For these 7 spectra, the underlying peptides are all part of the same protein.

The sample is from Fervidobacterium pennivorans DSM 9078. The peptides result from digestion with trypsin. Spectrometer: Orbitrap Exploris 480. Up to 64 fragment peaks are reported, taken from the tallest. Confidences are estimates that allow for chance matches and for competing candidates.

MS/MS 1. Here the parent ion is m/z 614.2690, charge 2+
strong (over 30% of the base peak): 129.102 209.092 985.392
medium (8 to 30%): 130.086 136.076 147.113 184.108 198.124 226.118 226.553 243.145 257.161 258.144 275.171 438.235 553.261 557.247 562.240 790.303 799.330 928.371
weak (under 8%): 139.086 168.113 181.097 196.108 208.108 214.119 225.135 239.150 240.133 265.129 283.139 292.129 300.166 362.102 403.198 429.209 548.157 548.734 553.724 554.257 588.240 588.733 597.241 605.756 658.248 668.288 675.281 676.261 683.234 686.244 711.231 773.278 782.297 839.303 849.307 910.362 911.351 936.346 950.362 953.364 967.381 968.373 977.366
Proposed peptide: NKGEMDDYQK
Conf.: 0.99
Explained peaks: 147.113 y1, 275.171 y2, 438.235 y3, 553.261 y4, 668.288 y5, 799.330 y6, 928.371 y7, 985.392 y8, 557.247 y9^2, 243.145 b2, 300.166 b3, 429.209 b4, 675.281 b6, 790.303 b7, 953.364 b8, 129.102 y1-H2O, 130.086 y1-NH3, 257.161 y2-H2O, 258.144 y2-NH3, 782.297 y6-NH3, 910.362 y7-H2O, 911.351 y7-NH3, 967.381 y8-H2O, 968.373 y8-NH3, 548.734 y9-NH3^2, 225.135 b2-H2O, 226.118 b2-NH3, 283.139 b3-NH3, 658.248 b6-NH3, 773.278 b7-NH3, 936.346 b8-NH3, 605.756 precursor-NH3^2, 292.129 int(YQ), 362.102 int(MDD), 136.076 immonium Y

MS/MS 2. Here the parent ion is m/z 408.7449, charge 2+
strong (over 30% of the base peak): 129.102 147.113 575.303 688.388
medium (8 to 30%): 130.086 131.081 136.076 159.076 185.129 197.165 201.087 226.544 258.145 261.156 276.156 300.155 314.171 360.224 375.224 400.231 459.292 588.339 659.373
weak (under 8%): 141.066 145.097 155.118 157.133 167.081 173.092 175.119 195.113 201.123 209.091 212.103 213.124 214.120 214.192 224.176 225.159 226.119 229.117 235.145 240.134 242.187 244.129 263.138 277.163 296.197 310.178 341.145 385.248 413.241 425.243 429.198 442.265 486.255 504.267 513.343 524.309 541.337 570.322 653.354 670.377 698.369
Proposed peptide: KLAEVEK
Conf.: 0.99
Explained peaks: 147.113 y1, 276.156 y2, 375.224 y3, 504.267 y4, 575.303 y5, 688.388 y6, 242.187 b2, 442.265 b4, 541.337 b5, 670.377 b6, 129.102 y1-H2O, 130.086 y1-NH3, 258.145 y2-H2O, 486.255 y4-H2O, 224.176 b2-H2O, 225.159 b2-NH3, 296.197 b3-NH3, 425.243 b4-NH3, 213.124 b4-NH3^2, 524.309 b5-NH3, 653.354 b6-NH3, 214.192 a2, 513.343 a5, 400.231 precursor-NH3^2, 157.133 int(LA-CO), 173.092 int(AE-CO), 185.129 int(LA), 201.087 int(AE), 201.123 int(EV-CO), 229.117 int(EV), 300.155 int(AEV), 314.171 int(LAE), 413.241 int(LAEV), 429.198 int(AEVE)
Probably mixed in: GTAEVVNK, charge 2, m/z 409.23; its peaks: 159.076 b2, 261.156 y2, 360.224 y3, 459.292 y4, 588.339 y5, 659.373 y6

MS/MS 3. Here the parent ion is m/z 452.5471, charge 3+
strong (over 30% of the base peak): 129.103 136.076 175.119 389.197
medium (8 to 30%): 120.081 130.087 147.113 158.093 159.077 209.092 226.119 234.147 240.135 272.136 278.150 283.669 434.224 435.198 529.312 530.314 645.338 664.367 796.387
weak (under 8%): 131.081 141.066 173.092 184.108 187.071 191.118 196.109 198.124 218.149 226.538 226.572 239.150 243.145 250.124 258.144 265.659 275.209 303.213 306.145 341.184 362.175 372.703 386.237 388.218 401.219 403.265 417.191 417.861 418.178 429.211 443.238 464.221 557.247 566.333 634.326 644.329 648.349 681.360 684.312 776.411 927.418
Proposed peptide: NKGEMDDYQKK
Conf.: 0.99
Explained peaks: 147.113 y1, 275.209 y2, 403.265 y3, 566.333 y4, 283.669 y4^2, 681.360 y5, 341.184 y5^2, 796.387 y6, 927.418 y7, 464.221 y7^2, 557.247 y9^2, 243.145 b2, 429.211 b4, 129.103 y1-H2O, 130.087 y1-NH3, 386.237 y3-NH3, 226.119 b2-NH3, 401.219 a4, 136.076 immonium Y

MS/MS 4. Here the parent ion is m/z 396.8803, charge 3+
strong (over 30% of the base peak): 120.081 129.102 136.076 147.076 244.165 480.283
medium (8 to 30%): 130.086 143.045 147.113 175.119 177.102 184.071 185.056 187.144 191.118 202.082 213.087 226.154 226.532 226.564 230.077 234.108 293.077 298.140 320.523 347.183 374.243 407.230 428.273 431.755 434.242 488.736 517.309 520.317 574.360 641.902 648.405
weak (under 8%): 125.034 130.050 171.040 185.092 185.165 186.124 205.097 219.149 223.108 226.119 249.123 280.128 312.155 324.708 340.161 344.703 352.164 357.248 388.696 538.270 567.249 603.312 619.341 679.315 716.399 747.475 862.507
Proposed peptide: NDPDVKYIPK
Conf.: 0.99
Explained peaks: 147.113 y1, 244.165 y2, 357.248 y3, 520.317 y4, 648.405 y5, 324.708 y5^2, 747.475 y6, 374.243 y6^2, 862.507 y7, 431.755 y7^2, 480.283 y8^2, 320.523 y8^3, 230.077 b2, 129.102 y1-H2O, 130.086 y1-NH3, 226.154 y2-H2O, 202.082 a2, 312.155 int(PDV), 603.312 int(PDVKY), 716.399 int(PDVKYI), 136.076 immonium Y

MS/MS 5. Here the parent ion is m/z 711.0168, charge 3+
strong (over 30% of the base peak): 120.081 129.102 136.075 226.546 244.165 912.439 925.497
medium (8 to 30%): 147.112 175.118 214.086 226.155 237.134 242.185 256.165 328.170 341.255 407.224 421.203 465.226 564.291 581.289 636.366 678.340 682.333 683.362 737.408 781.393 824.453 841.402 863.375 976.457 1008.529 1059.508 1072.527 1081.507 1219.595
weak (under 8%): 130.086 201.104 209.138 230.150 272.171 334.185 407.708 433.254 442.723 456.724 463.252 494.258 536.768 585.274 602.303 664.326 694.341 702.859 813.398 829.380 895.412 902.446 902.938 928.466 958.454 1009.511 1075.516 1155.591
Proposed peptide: MPVHVNYAFM[Oxidation]TSTTKYPK
Conf.: 0.99
Explained peaks: 147.112 y1, 244.165 y2, 407.224 y3, 636.366 y5, 737.408 y6, 824.453 y7, 925.497 y8, 463.252 y8^2, 1072.527 y9, 536.768 y9^2, 1219.595 y10, 902.446 y15^2, 328.170 b3, 465.226 b4, 564.291 b5, 678.340 b6, 841.402 b7, 421.203 b7^2, 912.439 b8, 456.724 b8^2, 1059.508 b9, 129.102 y1-H2O, 130.086 y1-NH3, 226.155 y2-H2O, 1008.529 y9-CH4SO, 895.412 b8-NH3, 201.104 a2, 209.138 int(VH-CO), 230.150 int(TK), 237.134 int(VH), 334.185 int(PVH), 433.254 int(PVHV), 494.258 int(TTKY), 120.081 immonium F, 136.075 immonium Y

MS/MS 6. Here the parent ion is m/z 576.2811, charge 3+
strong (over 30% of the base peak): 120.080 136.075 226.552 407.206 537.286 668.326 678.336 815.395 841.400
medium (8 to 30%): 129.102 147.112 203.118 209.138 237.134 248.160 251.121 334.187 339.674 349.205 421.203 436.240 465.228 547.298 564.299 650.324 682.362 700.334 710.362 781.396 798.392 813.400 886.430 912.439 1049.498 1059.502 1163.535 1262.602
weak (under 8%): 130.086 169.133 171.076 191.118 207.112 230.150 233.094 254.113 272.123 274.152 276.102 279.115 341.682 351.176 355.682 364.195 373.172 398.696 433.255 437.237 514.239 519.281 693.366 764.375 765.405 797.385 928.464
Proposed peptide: MPVHVNYAFMTSTTK
Conf.: 0.99
Explained peaks: 147.112 y1, 248.160 y2, 349.205 y3, 436.240 y4, 537.286 y5, 668.326 y6, 815.395 y7, 886.430 y8, 1049.498 y9, 1163.535 y10, 1262.602 y11, 700.334 y12^2, 798.392 y14^2, 465.228 b4, 564.299 b5, 678.336 b6, 339.674 b6^2, 841.400 b7, 421.203 b7^2, 912.439 b8, 1059.502 b9, 129.102 y1-H2O, 130.086 y1-NH3, 230.150 y2-H2O, 519.281 y5-H2O, 650.324 y6-H2O, 797.385 y7-H2O, 813.400 a7, 209.138 int(VH-CO), 233.094 int(MT), 237.134 int(VH), 251.121 int(FM-CO), 279.115 int(FM), 334.187 int(PVH), 351.176 int(HVN), 433.255 int(PVHV), 514.239 int(HVNY), 547.298 int(PVHVN), 710.362 int(PVHVNY), 120.080 immonium F, 136.075 immonium Y

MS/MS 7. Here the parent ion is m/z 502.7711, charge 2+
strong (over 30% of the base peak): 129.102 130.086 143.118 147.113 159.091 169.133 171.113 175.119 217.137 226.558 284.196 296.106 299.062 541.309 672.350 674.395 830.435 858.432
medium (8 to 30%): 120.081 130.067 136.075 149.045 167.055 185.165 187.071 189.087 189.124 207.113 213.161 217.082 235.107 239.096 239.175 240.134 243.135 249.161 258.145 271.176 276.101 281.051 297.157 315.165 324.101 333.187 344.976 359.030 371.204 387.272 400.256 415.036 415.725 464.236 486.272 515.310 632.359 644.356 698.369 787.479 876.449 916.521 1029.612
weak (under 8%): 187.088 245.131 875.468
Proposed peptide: AVRVDMWK
Conf.: 0.95
Explained peaks: 147.113 y1, 464.236 y3, 171.113 b2, 541.309 b5, 672.350 b6, 858.432 b7, 129.102 y1-H2O, 130.086 y1-NH3, 143.118 a2, 644.356 a6, 830.435 a7, 371.204 int(RVD), 159.091 immonium W
Probably mixed in: IMAYIEIGKKEGR, charge 3, m/z 503.28; its peaks: 175.119 y1, 245.131 b2, 674.395 y6, 787.479 y7, 916.521 y8, 1029.612 y9

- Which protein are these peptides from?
  ABC-type sugar transport system, periplasmic component (Ferpe_0452, H9UAP9).

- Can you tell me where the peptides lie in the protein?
  NDPDVKYIPK (104-113), NKGEMDDYQK (241-250), NKGEMDDYQKK (241-251), MPVHVNYAFMTSTTK (299-313), MPVHVNYAFMTSTTKYPK (299-316), AVRVDMWK (385-392), KLAEVEK (444-450).

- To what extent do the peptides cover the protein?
  Coverage 12% (54/462 residues).